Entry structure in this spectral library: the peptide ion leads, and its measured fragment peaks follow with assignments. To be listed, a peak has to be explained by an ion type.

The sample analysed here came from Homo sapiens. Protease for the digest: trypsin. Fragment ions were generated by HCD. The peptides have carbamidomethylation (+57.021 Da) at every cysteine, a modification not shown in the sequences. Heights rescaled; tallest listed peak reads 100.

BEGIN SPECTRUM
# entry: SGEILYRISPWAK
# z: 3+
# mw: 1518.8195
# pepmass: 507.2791
(102.055, 59) = imm(E); (117.066, 64) = a2; (129.102, 96) = y1-H2O
(130.086, 62) = y1-NH3; (136.076, 17) = imm(Y); (145.061, 87) = b2
(147.113, 71) = y1; (159.076, 10) = internal GE-CO; (159.092, 12) = imm(W)
(185.092, 8) = internal SP; (187.071, 25) = internal GE; (200.139, 12) = y2-H2O
(201.123, 18) = y2-NH3; (215.139, 19) = internal EI-CO; (218.150, 56) = y2
(243.134, 9) = internal EI; (256.092, 10) = b3-H2O; (274.103, 57) = b3
(284.140, 11) = internal PW; (300.154, 11) = internal GEI; (404.228, 8) = y3
(429.252, 10) = y7 2+; (501.282, 29) = y4; (510.785, 45) = y8 2+
(567.326, 100) = y9 2+; (623.869, 93) = y10 2+; (679.386, 16) = y11-H2O 2+
(688.390, 46) = y11 2+; (707.895, 8) = y12-H2O 2+; (716.900, 54) = y12 2+
(932.521, 10) = b8; (1020.560, 14) = y8; (1133.646, 10) = y9
END SPECTRUM
Estimated confidence: confident

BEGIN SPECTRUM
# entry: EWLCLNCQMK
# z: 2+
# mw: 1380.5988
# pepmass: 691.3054
(101.071, 12) = imm(Q); (102.055, 24) = a1; (129.102, 45) = y1-H2O
(130.086, 21) = y1-NH3; (133.043, 24) = imm(C(cam)); (147.112, 42) = y1
(159.091, 10) = imm(W); (246.126, 18) = internal LC-CO; (274.122, 13) = internal LC
(278.153, 12) = y2; (288.134, 65) = a2; (298.118, 56) = b2-H2O
(316.129, 37) = b2; (403.138, 12) = internal NCQ; (406.212, 11) = y3
(411.201, 21) = b3-H2O; (477.205, 8) = y7 2+; (566.241, 32) = y4
(680.277, 49) = y5; (776.341, 8) = y6-NH3; (793.367, 69) = y6
(953.397, 100) = y7; (1066.485, 67) = y8
END SPECTRUM
Estimated confidence: confident